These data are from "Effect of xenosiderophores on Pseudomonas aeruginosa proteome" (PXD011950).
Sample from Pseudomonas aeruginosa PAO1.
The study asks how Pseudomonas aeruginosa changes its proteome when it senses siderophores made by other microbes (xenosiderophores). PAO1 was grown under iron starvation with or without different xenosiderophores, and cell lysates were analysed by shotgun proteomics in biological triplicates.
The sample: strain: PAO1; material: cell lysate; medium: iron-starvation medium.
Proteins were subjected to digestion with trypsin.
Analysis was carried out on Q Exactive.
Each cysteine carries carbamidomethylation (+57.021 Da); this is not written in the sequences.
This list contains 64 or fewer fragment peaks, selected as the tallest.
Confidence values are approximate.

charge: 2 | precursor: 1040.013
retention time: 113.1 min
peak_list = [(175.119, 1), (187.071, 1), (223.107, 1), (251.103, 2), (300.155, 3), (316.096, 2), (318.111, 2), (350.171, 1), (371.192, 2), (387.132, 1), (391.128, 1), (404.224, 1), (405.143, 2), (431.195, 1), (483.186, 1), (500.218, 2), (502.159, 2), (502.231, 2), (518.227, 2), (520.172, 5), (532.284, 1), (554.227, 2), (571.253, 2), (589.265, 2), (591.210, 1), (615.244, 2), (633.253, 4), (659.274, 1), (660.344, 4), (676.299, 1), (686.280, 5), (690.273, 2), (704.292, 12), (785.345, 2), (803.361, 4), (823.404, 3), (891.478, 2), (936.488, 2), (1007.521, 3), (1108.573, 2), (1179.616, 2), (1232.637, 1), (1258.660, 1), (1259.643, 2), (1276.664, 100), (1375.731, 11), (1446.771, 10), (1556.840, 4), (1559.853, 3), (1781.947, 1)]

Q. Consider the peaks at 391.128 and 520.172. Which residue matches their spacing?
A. The difference is 129.044, which corresponds to glutamate (E), residue mass 129.043.

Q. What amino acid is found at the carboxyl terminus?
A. The residue is arginine (R).

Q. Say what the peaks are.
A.
* 175.119 = y1
* 404.224 = y3
* 532.284 = y4
* 660.344 = y6
* 823.404 = y7
* 936.488 = y8
* 1007.521 = y9
* 1108.573 = y10
* 1179.616 = y11
* 1276.664 = y12
* 1375.731 = y13
* 1446.771 = y14
* 1559.853 = y15
* 391.128 = b4
* 520.172 = b5
* 633.253 = b6
* 704.292 = b7
* 803.361 = b8
* 1258.660 = y12-H2O
* 1259.643 = y12-NH3
* 316.096 = b3-H2O
* 502.159 = b5-H2O
* 615.244 = b6-H2O
* 686.280 = b7-H2O
* 785.345 = b8-H2O
* 676.299 = a7
* 187.071 = internal GE
* 300.155 = internal GEL
* 318.111 = internal MGE
* 371.192 = internal GELA
* 405.143 = internal SMGE
* 431.195 = internal MGEL

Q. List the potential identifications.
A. DSMGELAVPATALYGAQTQR (99%)

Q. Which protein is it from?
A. Fumarate hydratase class II 2 (fumC2, Q51404), residues 9 to 28.

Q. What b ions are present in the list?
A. b4, b5, b6, b7 and b8.

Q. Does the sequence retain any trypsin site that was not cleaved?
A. No site was missed.

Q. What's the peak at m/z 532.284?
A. At m/z 532.284 the ion is y4, which denotes the last 4 residues (QTQR), charge 1+.